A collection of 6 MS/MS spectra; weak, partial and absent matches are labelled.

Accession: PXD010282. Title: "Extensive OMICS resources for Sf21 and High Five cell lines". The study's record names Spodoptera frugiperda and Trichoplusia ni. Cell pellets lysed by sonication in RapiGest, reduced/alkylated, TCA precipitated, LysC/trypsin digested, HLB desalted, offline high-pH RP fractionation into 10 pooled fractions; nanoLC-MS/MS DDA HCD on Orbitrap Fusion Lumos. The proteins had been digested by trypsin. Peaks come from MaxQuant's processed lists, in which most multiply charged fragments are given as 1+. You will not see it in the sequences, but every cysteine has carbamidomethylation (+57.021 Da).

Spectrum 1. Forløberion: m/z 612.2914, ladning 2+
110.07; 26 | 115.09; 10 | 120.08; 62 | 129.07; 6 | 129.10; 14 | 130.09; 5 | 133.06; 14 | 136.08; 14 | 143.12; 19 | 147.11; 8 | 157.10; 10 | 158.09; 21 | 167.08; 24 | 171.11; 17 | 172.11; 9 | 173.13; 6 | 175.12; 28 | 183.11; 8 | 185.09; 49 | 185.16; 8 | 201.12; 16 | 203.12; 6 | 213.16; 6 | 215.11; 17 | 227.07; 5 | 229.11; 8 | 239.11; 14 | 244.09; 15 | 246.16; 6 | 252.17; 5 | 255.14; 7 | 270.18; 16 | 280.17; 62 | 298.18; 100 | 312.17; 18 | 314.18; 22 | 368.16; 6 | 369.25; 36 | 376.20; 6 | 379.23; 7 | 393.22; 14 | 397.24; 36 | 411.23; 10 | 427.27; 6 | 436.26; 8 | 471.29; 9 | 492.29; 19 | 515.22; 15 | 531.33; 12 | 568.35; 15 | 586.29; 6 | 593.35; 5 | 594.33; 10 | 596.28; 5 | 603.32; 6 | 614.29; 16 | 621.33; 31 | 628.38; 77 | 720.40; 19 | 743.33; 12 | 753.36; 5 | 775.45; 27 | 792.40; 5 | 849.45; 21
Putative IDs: not identified

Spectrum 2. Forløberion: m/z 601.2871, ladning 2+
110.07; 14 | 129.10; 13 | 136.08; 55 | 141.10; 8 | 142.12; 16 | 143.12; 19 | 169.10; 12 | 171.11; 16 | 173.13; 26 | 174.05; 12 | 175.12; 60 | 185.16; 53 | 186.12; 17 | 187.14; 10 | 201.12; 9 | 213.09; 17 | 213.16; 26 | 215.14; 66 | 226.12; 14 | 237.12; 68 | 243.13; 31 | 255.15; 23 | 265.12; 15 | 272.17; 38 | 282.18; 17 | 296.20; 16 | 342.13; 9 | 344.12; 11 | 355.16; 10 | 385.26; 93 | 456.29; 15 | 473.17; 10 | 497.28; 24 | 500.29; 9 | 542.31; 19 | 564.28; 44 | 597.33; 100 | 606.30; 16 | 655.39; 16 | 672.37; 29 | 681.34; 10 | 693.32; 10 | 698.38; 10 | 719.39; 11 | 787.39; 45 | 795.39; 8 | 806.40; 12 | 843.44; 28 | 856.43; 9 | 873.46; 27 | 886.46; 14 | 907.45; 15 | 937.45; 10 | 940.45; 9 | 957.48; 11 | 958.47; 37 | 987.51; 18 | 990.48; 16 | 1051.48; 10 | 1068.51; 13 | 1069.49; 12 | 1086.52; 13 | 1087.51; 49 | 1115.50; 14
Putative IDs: unidentified

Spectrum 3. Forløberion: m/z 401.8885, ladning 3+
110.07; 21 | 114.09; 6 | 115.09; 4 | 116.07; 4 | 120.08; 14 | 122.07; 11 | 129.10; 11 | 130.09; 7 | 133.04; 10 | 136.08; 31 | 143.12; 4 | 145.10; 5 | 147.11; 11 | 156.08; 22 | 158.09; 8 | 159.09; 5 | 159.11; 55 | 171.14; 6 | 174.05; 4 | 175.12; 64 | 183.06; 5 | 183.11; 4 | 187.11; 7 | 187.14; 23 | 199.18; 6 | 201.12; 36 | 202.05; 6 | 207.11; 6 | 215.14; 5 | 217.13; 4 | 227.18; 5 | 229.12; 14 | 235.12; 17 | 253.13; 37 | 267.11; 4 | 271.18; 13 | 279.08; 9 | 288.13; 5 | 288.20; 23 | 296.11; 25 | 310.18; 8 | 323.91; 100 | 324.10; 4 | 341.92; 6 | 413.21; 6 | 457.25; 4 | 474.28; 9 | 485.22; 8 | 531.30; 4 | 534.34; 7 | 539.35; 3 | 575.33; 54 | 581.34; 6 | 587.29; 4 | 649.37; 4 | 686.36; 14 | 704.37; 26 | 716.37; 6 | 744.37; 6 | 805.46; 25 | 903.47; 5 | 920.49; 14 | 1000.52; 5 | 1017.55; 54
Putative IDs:
#1 SVPDRDFLVR	80%
#2 SVPDRDFVLR	5%
The peaks leave doubt about the order of one residue pair.
What each peak is under the best match:
ion	m/z
y1	175.12
y4	534.34
y5	649.37
y6	805.46
y7	920.49
y8	1017.55
b2	187.11
y1-NH3	158.09
y7-NH3	903.47
y8-NH3	1000.52
a2	159.11
int. PDRDFL	744.37
immonium F	120.08

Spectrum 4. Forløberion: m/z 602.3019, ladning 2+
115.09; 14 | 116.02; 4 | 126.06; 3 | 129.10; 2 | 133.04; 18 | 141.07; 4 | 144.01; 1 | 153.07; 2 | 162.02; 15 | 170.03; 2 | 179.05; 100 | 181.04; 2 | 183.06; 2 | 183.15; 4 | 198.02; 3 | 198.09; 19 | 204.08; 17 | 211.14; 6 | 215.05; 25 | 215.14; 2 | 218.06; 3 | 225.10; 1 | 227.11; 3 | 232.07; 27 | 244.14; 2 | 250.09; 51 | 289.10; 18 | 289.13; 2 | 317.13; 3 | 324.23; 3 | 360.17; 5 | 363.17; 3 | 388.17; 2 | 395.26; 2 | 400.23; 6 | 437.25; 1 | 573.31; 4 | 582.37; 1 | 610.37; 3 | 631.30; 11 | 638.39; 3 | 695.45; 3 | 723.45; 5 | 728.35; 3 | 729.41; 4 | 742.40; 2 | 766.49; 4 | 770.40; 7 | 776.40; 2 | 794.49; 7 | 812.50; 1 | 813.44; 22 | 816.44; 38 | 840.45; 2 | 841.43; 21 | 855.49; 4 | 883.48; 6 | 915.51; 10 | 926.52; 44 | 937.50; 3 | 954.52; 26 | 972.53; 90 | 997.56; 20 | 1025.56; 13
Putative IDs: no peptide assigned

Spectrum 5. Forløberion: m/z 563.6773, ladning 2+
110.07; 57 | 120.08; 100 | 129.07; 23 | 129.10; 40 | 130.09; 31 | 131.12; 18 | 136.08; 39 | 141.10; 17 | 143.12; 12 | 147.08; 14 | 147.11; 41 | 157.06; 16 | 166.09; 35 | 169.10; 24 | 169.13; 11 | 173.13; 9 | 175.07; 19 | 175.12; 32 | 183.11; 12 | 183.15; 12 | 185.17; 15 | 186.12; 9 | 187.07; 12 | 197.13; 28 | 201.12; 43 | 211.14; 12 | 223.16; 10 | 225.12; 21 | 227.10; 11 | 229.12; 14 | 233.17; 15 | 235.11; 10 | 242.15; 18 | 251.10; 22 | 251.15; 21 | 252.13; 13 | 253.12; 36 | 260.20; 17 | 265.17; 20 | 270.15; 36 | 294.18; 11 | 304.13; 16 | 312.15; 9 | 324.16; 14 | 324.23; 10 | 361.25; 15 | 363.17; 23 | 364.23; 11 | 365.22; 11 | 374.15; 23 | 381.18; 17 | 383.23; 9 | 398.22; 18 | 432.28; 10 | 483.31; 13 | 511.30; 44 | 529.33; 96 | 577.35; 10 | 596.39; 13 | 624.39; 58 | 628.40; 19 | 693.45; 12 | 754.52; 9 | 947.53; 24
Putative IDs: no peptide assigned

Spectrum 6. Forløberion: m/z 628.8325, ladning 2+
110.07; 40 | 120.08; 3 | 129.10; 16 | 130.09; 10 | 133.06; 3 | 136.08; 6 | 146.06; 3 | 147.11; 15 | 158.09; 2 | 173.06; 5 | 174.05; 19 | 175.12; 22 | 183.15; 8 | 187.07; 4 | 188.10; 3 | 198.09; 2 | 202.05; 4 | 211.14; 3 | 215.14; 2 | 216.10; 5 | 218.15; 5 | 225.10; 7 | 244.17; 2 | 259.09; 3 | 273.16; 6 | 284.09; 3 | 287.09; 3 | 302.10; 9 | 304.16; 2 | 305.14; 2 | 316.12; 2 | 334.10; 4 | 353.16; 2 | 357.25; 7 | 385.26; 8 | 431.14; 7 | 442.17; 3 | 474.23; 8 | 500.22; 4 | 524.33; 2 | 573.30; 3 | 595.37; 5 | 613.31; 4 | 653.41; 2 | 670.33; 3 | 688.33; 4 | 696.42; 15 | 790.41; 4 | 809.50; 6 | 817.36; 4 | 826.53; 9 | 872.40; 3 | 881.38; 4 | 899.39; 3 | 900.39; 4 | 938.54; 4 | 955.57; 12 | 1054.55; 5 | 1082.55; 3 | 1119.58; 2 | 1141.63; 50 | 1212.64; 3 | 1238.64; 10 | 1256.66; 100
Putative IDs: unknown